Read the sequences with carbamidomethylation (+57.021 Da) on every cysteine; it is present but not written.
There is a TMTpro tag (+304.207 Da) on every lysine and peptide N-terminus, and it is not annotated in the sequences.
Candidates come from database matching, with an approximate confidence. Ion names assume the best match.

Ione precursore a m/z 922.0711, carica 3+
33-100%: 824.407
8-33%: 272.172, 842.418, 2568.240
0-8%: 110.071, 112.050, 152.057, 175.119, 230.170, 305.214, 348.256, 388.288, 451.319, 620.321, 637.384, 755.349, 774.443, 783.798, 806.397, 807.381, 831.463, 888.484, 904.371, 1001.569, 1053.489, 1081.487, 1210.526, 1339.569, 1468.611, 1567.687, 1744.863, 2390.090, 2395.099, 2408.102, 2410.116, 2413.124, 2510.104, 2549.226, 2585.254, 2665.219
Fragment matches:
451.32 → y1
637.38 → y3
774.44 → y4
831.46 → y5
888.48 → y6
1001.57 → y7
620.32 → b3
783.80 → b11-H3PO4^2
348.26 → a1
110.07 → imm(H)
305.21 → whole tag
Proposed sequence: AEDS(ph)S(ph)EGHEEEVLGGHGEK
Match confidence: 90%
Alternatives: n/a
Bond coverage: 7 of 18 | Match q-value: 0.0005 | Source protein: Receptor-type tyrosine-protein phosphatase-like N (Ptprn, Q63259) | Protein positions: 308-326 | Protein's organism: Rattus norvegicus | Measured neutral mass: 2763.191 Da

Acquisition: Organism(s): Rattus norvegicus. Experimental condition: material: hippocampus; time: aged (70 weeks old at start); extract: phosphopeptide enrichment; tmt mix: ethanol gavage and water gavage rats; fraction: 11. Digestion protease: trypsin. Spectra from Q Exactive HF.